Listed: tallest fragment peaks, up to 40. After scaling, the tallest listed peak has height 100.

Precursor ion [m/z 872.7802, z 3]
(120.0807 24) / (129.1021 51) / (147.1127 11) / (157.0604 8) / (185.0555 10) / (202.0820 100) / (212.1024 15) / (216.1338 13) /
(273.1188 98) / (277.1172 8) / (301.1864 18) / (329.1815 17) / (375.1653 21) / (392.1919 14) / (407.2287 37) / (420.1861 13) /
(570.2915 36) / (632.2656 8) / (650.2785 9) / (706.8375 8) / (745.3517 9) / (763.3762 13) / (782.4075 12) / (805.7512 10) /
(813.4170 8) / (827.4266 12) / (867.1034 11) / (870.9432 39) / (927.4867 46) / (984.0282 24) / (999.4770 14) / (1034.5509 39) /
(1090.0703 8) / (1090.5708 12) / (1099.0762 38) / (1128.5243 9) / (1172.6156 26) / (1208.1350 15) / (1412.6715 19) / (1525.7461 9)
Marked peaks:
  120.0807 imm. F
  129.1021 y1-H2O
  147.1127 y1
  185.0555 b2-NH3
  202.0820 b2
  216.1338 int(SK)
  273.1188 b3
  277.1172 int(FE)
  392.1919 a4
  407.2287 y3
  420.1861 b4
  570.2915 y4
  632.2656 b6-H2O
  650.2785 b6
  706.8375 y13^2+
  745.3517 b7-H2O
  805.7512 y22^3+
  813.4170 y6
  827.4266 y15^2+
  867.1034 precursor-NH3^3+
  870.9432 y16^2+
  927.4867 y17^2+
  984.0282 y18^2+
  999.4770 y8
  1034.5509 y19^2+
  1090.0703 y20-H2O^2+
  1090.5708 y20-H2O^2+ 13C
  1099.0762 y20^2+
  1128.5243 y9
  1172.6156 y21^2+
  1208.1350 y22^2+
  1412.6715 y13
  1525.7461 y14
Top hit: SNAFETIISKLGGGLEGEKDYPYK
ID confidence: 0.99
Other candidates: none
PTMs: none
Formula: C118H182N28O39
Share of listed intensity explained: 88%
Backbone bonds with an ion: 16 of 23
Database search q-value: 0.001
From protein: Cysteine proteinase CG12163 (LOC103509189, A0A1S4EBS6)
Protein positions: 111-134
Residues whose order the peaks leave open: S1-N2, G12-L15, G17-E18, K19-D20, P22-Y23

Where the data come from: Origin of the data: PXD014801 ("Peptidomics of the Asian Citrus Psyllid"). Sample source (organism): Diaphorina citri. Digestion: none; peptides measured without protease treatment. Analysis was carried out on Orbitrap Fusion Lumos.